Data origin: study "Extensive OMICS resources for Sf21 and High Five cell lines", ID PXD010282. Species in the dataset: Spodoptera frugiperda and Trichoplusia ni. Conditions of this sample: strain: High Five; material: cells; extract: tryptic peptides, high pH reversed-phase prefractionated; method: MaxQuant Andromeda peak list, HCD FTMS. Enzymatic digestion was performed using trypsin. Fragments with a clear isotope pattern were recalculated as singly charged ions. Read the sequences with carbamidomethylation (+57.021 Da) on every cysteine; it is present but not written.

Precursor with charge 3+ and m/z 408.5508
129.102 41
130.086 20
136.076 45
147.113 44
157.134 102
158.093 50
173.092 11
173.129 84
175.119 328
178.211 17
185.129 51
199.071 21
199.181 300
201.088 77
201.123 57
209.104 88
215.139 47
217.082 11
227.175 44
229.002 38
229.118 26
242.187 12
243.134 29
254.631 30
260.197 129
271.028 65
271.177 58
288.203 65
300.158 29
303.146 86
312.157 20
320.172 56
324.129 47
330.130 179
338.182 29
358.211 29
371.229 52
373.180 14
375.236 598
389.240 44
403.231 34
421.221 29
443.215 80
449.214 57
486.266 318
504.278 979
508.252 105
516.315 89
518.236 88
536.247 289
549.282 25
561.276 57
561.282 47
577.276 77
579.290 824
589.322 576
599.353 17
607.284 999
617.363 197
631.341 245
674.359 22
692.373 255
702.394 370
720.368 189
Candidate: YRESALESIR (high)
Mods: none | Molecular formula: C52H86N16O18 | Calculated mass: 1222.6306 Da | Backbone bonds with an ion: 8 of 9 | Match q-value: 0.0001 | Precursor neutral mass: 1222.631 Da | Order taken from the database: Y1-R2
Peak labels: 136.076 is imm Y; 157.134 is internal-AL-CO; 158.093 is y1-NH3; 173.129 is internal-SI-CO; 175.119 is y1; 185.129 is internal-AL; 199.071 is internal-ES-H2O; 201.123 is internal-SI; 215.139 is internal-LE-CO; 217.082 is internal-ES; 243.134 is internal-LE; 271.177 is y2-NH3; 288.203 is y2; 303.146 is b2-NH3; 320.172 is b2; 358.211 is y3-NH3; 373.180 is internal-RES; 375.236 is y3; 421.221 is a3; 449.214 is b3; 486.266 is y4-H2O; 504.278 is y4; 508.252 is a4; 518.236 is b4-H2O; 536.247 is b4; 579.290 is a5; 599.353 is y5-H2O; 607.284 is b5; 617.363 is y5; 692.373 is a6; 720.368 is b6